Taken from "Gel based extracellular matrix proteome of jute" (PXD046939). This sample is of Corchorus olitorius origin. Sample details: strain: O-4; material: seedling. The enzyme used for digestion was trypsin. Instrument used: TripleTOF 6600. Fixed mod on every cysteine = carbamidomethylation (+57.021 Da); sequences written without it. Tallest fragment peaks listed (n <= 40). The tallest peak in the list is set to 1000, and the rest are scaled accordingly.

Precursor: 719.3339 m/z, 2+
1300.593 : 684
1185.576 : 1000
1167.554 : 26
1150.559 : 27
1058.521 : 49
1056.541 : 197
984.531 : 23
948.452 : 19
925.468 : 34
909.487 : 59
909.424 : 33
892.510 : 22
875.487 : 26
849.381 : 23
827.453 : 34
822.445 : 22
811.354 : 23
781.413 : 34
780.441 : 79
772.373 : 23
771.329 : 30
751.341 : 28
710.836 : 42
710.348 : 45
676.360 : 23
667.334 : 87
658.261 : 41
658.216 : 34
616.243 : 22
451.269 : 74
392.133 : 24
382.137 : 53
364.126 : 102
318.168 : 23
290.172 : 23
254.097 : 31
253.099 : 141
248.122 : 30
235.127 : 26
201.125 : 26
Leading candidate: HDEFEISEYLR
Confidence in the match: firm
Calculated monoisotopic mass: 1436.6572 Da
Bonds covered: 7 of 10
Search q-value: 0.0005
Protein's organism: Corchorus olitorius
Measured neutral mass: 1436.653 Da
Stretches of unproven order: S7-E8, Y9-R11
Assignments:
m/z 201.125: int IS
m/z 253.099: b2
m/z 364.126: b3-H2O
m/z 382.137: b3
m/z 451.269: y3
m/z 658.261: b5
m/z 667.334: y5
m/z 710.348: p-H2O^2
m/z 710.836: p-NH3^2
m/z 771.329: b6
m/z 780.441: y6
m/z 909.487: y7
m/z 1056.541: y8
m/z 1167.554: y9-H2O
m/z 1185.576: y9
m/z 1300.593: y10